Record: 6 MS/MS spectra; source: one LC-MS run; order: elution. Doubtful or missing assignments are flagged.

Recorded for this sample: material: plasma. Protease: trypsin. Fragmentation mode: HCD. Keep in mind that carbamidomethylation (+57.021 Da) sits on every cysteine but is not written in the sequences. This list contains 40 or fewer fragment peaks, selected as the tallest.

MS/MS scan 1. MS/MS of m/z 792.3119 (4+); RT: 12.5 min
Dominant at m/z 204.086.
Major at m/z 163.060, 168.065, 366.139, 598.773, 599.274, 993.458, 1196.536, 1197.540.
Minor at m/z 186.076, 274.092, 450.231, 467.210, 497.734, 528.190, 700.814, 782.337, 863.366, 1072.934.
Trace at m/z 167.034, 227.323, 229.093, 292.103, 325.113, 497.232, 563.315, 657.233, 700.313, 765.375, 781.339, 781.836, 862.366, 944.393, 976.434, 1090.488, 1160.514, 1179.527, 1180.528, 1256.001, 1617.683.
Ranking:
1. NNSDISSTR, glycosylated (about 2173 Da of glycan, composition uncertain), probability 0.90
Measured neutral mass: 3165.218 Da
Marked peaks: 450.231 -> y4 | 563.315 -> y5 | 765.375 -> y7 | 229.093 -> b2 | 168.065 -> HexNAc-2H2O oxonium | 186.076 -> HexNAc-H2O oxonium | 204.086 -> HexNAc oxonium | 366.139 -> HexHexNAc oxonium | 467.210 -> Y2+++ | 497.232 -> Y0++ | 528.190 -> Hex2HexNAc oxonium | 598.773 -> Y1++ | 700.313 -> Y2++ | 781.339 -> Y3++ | 862.366 -> Y4++ | 993.458 -> Y0 | 1196.536 -> Y1 | 599.274 -> Y1++ iso1 | 781.836 -> Y3++ iso1 | 782.337 -> Y3++ iso2 | 1197.540 -> Y1 iso1

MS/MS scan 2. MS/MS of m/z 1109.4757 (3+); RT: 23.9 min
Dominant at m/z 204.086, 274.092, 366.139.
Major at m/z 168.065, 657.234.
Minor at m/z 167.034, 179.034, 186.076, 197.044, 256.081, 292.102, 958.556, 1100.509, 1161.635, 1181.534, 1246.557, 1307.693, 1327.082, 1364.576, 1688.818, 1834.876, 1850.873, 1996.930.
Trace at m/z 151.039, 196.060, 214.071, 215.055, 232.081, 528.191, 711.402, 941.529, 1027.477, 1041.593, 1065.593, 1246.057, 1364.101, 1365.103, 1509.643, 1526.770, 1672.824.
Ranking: no reliable match
Measured neutral mass: 3325.405 Da

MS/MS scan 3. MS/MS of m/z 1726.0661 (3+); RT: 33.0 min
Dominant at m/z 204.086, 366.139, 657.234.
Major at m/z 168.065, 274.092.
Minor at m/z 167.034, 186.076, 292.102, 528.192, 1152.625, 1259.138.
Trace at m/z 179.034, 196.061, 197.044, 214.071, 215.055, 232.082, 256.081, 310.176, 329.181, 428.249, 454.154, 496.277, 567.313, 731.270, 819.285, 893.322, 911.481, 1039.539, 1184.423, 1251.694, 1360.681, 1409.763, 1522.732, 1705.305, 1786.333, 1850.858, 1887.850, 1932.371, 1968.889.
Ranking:
1. VTQVYAEN(+2861.00)GTVLQGSTVASVYK with an M+1 precursor, probability 0.90
Modifications: an N-glycan of composition HexNAc5Hex6NeuAc3 on N8
Share of listed intensity explained: 89%
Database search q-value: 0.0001
Measured neutral mass: 5175.176 Da (M+1 peak)
Marked peaks: 310.176 -> y2 | 496.277 -> y4 | 567.313 -> y5 | 911.481 -> y9 | 1039.539 -> y10 | 1152.625 -> y11 | 1251.694 -> y12 | 1409.763 -> y14 | 329.181 -> b3 | 428.249 -> b4 | 168.065 -> HexNAc-2H2O oxonium | 186.076 -> HexNAc-H2O oxonium | 204.086 -> HexNAc oxonium | 274.092 -> NeuAc-H2O oxonium | 292.102 -> NeuAc oxonium | 366.139 -> HexHexNAc oxonium | 528.192 -> Hex2HexNAc oxonium | 657.234 -> HexHexNAcNeuAc oxonium | 1259.138 -> Y1++ | 1360.681 -> Y2++ | 1522.732 -> Y4++

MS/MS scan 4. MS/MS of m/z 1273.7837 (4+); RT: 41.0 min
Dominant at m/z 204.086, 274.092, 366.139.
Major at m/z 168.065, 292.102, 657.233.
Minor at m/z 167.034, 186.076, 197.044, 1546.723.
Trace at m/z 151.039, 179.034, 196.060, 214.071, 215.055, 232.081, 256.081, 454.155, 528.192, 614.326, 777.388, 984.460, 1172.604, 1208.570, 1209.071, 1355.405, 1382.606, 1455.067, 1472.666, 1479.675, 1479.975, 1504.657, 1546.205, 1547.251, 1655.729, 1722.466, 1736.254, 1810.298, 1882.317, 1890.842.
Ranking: unidentified
Measured neutral mass: 5091.106 Da

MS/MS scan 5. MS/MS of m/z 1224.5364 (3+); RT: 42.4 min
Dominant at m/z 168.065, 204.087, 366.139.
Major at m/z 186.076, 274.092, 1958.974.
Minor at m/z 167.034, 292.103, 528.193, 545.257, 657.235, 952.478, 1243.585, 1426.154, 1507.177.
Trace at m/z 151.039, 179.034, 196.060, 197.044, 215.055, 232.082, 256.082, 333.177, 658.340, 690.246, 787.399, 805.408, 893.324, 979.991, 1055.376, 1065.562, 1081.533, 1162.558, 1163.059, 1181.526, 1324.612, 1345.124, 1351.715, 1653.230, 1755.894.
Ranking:
1. YLGN(+1913.68)ATAIFFLPDEGK with an M+2 precursor, probability 0.90
Modifications: an N-glycan of composition HexNAc4Hex5NeuAc1 on N4
Share of listed intensity explained: 88%
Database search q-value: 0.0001
Measured neutral mass: 3670.587 Da (M+2 peak)
Marked peaks: 333.177 -> y3 | 545.257 -> y5 | 658.340 -> y6 | 805.408 -> y7 | 952.478 -> y8 | 1065.562 -> y9 | 787.399 -> b8-NH3 | 1081.533 -> b10-NH3 | 168.065 -> HexNAc-2H2O oxonium | 186.076 -> HexNAc-H2O oxonium | 204.087 -> HexNAc oxonium | 274.092 -> NeuAc-H2O oxonium | 292.103 -> NeuAc oxonium | 366.139 -> HexHexNAc oxonium | 528.193 -> Hex2HexNAc oxonium | 657.235 -> HexHexNAcNeuAc oxonium | 979.991 -> Y1++ | 1162.558 -> Y3++ | 1243.585 -> Y4++ | 1324.612 -> Y5++ | 1755.894 -> Y0 | 1958.974 -> Y1 | 1163.059 -> Y3++ iso1

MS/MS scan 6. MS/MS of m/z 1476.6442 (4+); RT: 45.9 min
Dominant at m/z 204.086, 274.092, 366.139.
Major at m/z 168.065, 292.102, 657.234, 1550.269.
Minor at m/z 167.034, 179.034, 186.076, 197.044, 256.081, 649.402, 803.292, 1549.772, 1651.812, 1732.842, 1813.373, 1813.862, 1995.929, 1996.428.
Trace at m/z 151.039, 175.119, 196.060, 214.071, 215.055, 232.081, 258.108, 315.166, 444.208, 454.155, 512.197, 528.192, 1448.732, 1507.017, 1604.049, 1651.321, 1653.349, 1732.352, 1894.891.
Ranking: unidentified
Measured neutral mass: 5902.548 Da